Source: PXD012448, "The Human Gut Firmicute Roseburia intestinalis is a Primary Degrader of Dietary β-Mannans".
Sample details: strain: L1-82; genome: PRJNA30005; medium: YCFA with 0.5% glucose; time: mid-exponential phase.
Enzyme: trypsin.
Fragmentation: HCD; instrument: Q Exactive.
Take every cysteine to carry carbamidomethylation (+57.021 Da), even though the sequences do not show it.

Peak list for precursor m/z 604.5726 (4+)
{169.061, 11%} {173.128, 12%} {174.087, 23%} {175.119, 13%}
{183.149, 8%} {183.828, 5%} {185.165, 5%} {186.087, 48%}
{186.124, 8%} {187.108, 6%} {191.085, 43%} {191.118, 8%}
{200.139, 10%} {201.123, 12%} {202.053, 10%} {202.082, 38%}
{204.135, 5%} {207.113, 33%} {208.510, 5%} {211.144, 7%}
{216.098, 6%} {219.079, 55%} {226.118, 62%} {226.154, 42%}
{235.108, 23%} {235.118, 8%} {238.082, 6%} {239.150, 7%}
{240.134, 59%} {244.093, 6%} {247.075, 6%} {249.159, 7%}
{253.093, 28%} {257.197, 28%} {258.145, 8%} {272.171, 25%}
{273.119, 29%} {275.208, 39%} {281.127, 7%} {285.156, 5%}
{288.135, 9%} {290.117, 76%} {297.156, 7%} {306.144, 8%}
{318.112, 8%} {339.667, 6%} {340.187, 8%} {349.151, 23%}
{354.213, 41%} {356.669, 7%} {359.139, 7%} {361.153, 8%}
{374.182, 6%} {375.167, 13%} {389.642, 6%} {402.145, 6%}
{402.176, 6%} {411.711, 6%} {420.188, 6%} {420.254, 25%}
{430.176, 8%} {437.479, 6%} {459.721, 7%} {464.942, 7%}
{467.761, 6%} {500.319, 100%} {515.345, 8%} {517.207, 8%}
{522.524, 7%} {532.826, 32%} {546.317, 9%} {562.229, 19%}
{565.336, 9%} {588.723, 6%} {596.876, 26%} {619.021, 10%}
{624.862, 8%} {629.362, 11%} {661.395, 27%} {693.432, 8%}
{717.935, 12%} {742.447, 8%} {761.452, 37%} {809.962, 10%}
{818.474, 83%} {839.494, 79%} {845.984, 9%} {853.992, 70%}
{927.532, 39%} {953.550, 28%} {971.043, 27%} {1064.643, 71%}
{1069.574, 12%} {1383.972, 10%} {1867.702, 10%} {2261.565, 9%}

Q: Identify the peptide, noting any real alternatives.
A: {"AAM[Oxidation]ANSFANSIEKPKPLEPQKK": "firm"}

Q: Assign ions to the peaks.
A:
275.208 → y2
500.319 → y4
629.362 → y5
742.447 → y6
839.494 → y7
420.254 → y7++
1064.643 → y9
532.826 → y9++
596.876 → y10++
661.395 → y11++
717.935 → y12++
761.452 → y13++
818.474 → y14++
853.992 → y15++
927.532 → y16++
971.043 → y17++
290.117 → b3
361.153 → b4
562.229 → b6
257.197 → y2-H2O
809.962 → y14-NH3++
226.118 → b3-CH4SO
297.156 → b4-CH4SO
173.128 → int. SI-CO
174.087 → int. NS-CO
183.149 → int. PL-CO
186.087 → int. AN
191.085 → int. AM[Oxidation]-CO
201.123 → int. SI
202.082 → int. NS
207.113 → int. SF-CO
211.144 → int. PL
219.079 → int. AM[Oxidation]
226.154 → int. KP
235.108 → int. SF
240.134 → int. EK-H2O
258.145 → int. EK
273.119 → int. ANS
288.135 → int. SFA-H2O
306.144 → int. SFA
340.187 → int. PLE
349.151 → int. NSF
354.213 → int. PQK
420.188 → int. ANSF
565.336 → int. PKPLE